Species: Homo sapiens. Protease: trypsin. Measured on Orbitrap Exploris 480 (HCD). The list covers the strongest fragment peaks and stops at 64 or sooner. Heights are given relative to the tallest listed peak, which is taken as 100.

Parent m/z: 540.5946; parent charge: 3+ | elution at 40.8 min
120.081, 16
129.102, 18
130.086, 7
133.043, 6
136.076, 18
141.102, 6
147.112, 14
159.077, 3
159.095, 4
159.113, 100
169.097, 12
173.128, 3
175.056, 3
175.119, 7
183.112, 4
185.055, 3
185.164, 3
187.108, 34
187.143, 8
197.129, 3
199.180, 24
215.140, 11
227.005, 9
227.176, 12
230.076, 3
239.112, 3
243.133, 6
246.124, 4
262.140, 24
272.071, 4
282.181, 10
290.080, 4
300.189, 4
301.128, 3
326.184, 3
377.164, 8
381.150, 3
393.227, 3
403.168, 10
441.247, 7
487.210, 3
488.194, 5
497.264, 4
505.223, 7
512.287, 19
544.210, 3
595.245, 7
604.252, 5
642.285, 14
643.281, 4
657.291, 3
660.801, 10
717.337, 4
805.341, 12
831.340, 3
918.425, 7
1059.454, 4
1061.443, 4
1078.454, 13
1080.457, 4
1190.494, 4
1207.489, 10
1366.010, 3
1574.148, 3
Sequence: SVILEC[+57.0215]LYHQN[+0.9840]DK (firm, 99%)
Modifications: carbamidomethylation on C6 and deamidation on N11
Chemical formula: C70H110N18O24S
Intensity explained: 75%
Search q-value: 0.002
Protein match: Histone acetyltransferase KAT6A (KAT6A, Q92794)
Protein's organism: Homo sapiens
Neutral mass: 1618.762 Da
Marked peaks: 159.113 is a2; 187.108 is b2; 199.180 is int IL-CO; 262.140 is y2; 129.102 is y1-H2O; 136.076 is imm Y; 642.285 is y5; 147.112 is y1; 1078.454 is y8; 169.097 is b2-H2O; 805.341 is y6; 227.176 is int IL; 215.140 is int LE-CO; 282.181 is b3-H2O; 1207.489 is y9; 403.168 is y6²⁺; 660.801 is y10²⁺; 377.164 is y3; 918.425 is y7; 130.086 is y1-NH3; 505.223 is y4; 595.245 is y9-H2O²⁺; 133.043 is imm C(cam); 243.133 is int LE; 604.252 is y9²⁺; 488.194 is y4-NH3; 300.189 is b3; 1061.443 is y8-NH3; 717.337 is y11²⁺; 272.071 is int EC[+57.0215]-H2O; 290.080 is int EC[+57.0215]; 381.150 is int HQN[+0.9840]; 301.128 is int YH; 487.210 is y4-H2O; 544.210 is int YHQN[+0.9840]